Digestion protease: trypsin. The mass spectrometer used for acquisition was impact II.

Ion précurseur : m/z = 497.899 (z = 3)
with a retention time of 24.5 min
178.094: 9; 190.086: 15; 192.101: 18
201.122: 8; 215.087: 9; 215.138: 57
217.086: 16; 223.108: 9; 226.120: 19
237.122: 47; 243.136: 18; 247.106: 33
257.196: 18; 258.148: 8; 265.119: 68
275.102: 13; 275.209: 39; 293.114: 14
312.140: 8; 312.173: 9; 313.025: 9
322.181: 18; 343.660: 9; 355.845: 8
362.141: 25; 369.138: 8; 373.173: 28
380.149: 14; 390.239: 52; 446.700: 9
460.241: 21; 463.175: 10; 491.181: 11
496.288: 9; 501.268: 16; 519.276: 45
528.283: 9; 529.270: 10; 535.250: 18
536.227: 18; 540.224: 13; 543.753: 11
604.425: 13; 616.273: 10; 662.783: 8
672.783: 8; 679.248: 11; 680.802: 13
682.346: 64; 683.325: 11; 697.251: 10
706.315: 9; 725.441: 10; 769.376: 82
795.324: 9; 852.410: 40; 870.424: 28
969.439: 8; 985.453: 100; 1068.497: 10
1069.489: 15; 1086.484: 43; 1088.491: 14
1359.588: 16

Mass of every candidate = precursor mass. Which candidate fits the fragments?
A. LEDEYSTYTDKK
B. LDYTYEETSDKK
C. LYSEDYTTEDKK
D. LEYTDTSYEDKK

Result: D, LEYTDTSYEDKK. Matched fragment ions of the b and y series: 3 for A, 2 for B, 3 for C and 10 for D.

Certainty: 99%
Peaks accounted for:
mz,ion
275.21,y2
390.24,y3
519.28,y4
682.35,y5
769.38,y6
870.42,y7
985.45,y8
1086.48,y9
543.75,y9++
243.14,b2
257.20,y2-H2O
501.27,y4-H2O
852.41,y7-H2O
1068.50,y9-H2O
1069.49,y9-NH3
616.27,y10-H2O++
680.80,y11-H2O++
215.14,a2
237.12,int. YT-CO
265.12,int. YT
275.10,int. EY-H2O
293.11,int. EY
373.17,int. EDK
380.15,int. YTD